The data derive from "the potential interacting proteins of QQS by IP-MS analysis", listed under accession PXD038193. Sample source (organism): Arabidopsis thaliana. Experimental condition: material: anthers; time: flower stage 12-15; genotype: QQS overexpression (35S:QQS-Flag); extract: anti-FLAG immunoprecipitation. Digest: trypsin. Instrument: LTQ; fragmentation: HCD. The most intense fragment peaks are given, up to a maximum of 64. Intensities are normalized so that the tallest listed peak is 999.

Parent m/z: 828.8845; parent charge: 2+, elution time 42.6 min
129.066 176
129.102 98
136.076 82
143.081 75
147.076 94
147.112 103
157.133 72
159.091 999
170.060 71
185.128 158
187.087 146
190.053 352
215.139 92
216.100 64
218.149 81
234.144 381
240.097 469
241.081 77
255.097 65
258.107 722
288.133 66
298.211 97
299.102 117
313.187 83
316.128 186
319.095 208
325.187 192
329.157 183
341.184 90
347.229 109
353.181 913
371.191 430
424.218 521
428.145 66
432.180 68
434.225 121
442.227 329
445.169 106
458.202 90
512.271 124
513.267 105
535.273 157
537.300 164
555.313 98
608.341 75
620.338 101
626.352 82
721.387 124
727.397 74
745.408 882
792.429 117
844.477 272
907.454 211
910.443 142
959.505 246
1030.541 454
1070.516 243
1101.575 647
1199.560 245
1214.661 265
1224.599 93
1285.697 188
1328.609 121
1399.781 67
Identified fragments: 147.11 -> y1 +K, 234.14 -> y2 +S, 347.23 -> y3 +I, 620.34 -> y5 +C(+57.02)L, 721.39 -> y6 +T, 792.43 -> y7 +A, 907.45 -> y8 +D, 1070.52 -> y9 +Y, 1199.56 -> y10 +E, 1328.61 -> y11 +E, 143.08 -> b2 +AA, 329.16 -> b3 +W, 458.20 -> b4 +E, 129.10 -> y1-H2O, 445.17 -> internal WEE, 136.08 -> Imm-Y, 159.09 -> Imm-W
Best candidate: AAWEEYDATC(+57.02)LISK
Confidence in the match: 99%
Modifications: carbamidomethylation on C10; Backbone bonds with an ion: 11 of 13; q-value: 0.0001; Order not fixed by the main ion series: C10-L11